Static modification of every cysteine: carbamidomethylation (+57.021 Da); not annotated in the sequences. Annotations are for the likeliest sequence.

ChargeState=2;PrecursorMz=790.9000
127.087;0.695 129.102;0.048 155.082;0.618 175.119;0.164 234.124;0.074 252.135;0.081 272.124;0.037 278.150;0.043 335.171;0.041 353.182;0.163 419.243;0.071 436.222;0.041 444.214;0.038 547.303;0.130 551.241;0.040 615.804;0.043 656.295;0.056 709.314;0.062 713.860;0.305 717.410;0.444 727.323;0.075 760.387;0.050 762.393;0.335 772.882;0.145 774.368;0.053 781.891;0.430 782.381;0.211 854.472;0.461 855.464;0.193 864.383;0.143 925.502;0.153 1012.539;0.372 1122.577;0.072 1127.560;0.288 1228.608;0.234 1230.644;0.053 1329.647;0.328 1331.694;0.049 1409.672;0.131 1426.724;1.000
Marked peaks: 175.12 y1, 419.24 y3, 547.30 y4, 717.41 y6, 854.47 y7, 925.50 y8, 1012.54 y9, 1127.56 y10, 1228.61 y11, 1329.65 y12, 1426.72 y13, 713.86 y13++, 762.39 y14++, 155.08 b2, 252.14 b3, 353.18 b4, 656.30 b7, 727.32 b8, 864.38 b9, 1409.67 y13-NH3, 234.12 b3-H2O, 335.17 b4-H2O, 436.22 b5-H2O, 551.24 b6-H2O, 709.31 b8-H2O, 127.09 a2, 781.89 prec-H2O++, 782.38 prec-NH3++
Top hit: GPPTTDSAHGLQMLR
Conf.: 99%
Runners-up: nothing close
Mods: none; Formula: C66H109N21O22S; Calculated mass: 1579.7777 Da; Matched intensity: 90%; Bond coverage: 12 of 14; Residues whose order the peaks leave open: G10-L11, M13-L14

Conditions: The sample is from Homo sapiens. Peptide fragmentation: HCD.